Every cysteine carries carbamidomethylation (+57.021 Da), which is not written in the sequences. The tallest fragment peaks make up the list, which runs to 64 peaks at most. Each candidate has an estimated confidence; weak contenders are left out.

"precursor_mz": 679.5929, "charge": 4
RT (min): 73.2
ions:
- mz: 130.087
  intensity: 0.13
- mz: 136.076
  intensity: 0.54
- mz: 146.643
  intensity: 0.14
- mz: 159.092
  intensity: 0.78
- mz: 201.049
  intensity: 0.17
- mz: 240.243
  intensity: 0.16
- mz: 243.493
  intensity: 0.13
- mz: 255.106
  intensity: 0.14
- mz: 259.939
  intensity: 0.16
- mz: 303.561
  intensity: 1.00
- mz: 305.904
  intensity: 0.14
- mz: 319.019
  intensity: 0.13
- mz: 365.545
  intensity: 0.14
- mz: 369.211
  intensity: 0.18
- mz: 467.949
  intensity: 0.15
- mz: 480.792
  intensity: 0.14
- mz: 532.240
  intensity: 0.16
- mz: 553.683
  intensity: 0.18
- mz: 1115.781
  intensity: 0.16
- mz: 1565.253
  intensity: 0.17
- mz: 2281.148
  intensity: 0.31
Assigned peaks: none made
Peptide candidates: unassigned
Precursor neutral mass: 2714.342 Da

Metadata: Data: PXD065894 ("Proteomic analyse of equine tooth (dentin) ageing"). The sample analysed here came from Equus caballus. Label-free proteomics of equine cheek tooth dentin to find protein changes with ageing and with dental disease (apical infection). Teeth came from three groups of five horses: mature adult, old (healthy, age-matched control for disease) and diseased; this dataset is the dentin part of a four-tissue study. Sample conditions: material: dentin. Protein digestion was performed with trypsin. Acquisition instrument: Q Exactive HF.